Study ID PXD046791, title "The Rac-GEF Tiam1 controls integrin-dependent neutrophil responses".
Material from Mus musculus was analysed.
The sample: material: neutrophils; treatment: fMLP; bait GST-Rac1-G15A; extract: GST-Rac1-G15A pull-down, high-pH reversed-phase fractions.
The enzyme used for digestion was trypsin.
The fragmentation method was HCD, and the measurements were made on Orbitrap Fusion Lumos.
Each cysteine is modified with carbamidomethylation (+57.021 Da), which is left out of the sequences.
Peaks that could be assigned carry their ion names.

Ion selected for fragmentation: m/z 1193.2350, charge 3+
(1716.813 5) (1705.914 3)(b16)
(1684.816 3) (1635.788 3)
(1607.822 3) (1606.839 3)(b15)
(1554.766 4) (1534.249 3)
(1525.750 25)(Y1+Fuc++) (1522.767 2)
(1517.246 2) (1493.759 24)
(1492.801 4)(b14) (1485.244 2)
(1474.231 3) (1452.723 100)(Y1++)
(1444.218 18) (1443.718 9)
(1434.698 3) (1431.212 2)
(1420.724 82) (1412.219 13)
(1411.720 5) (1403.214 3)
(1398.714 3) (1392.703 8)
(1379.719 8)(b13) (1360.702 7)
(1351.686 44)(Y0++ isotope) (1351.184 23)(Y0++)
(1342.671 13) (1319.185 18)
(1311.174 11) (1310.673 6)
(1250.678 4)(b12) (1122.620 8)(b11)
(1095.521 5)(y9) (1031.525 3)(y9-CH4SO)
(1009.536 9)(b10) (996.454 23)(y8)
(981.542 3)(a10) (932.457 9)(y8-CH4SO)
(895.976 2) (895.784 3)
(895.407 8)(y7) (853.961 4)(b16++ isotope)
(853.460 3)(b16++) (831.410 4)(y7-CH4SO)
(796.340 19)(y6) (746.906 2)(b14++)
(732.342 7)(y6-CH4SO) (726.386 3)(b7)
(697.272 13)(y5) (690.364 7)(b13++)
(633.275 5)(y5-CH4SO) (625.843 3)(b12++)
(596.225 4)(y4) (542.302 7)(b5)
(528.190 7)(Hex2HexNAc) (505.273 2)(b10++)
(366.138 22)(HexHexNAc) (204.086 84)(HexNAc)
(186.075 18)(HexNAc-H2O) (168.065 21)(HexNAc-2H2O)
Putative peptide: LGTNRPSPSVLQELNVTVVTNM(+15.99)CR with an N-glycan of composition HexNAc2Hex2Fuc1 (+876.322 Da); the site is not settled, probability 90%